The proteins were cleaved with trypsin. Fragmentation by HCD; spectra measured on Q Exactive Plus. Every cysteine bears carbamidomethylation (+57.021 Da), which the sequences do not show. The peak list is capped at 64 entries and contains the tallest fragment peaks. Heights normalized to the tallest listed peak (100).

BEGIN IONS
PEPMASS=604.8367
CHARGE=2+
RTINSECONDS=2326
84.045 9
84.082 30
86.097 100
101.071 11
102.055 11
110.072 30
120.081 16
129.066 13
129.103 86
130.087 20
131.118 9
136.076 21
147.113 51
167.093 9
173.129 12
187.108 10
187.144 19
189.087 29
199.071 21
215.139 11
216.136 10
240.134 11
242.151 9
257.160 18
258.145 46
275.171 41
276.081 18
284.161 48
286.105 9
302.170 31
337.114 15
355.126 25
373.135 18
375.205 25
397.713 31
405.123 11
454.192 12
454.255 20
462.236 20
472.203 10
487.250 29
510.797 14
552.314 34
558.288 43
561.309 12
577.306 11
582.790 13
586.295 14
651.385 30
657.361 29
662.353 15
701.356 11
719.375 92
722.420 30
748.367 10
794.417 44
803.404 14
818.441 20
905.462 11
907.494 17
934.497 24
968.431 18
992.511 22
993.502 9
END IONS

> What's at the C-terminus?
It is lysine (K).

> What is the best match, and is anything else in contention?
STIIHVAPDQK
Confidence: 99%

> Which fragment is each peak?
86.097 -> imm(L/I), 129.103 -> y1-18, 147.113 -> y1, 284.161 -> b3-18, 258.145 -> y2-17, 794.417 -> y7, 558.288 -> y5, 275.171 -> y2, 552.314 -> b5, 397.713 -> y7^2, 302.170 -> b3, 651.385 -> b6, 722.420 -> b7, 110.072 -> imm(H), 84.082 -> imm(K-17), 189.087 -> b2, 487.250 -> y4, 657.361 -> y6, 934.497 -> b9, 454.255 -> y8^2, 130.087 -> y1-17, 187.144 -> int. TI-28, 257.160 -> y2-18, 907.494 -> y8, 510.797 -> y9^2, 101.071 -> imm(Q), 215.139 -> int. TI, 84.045 -> imm(Q-17)

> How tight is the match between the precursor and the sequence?
The deviation from the calculated m/z of 604.8353 is +2.3 ppm.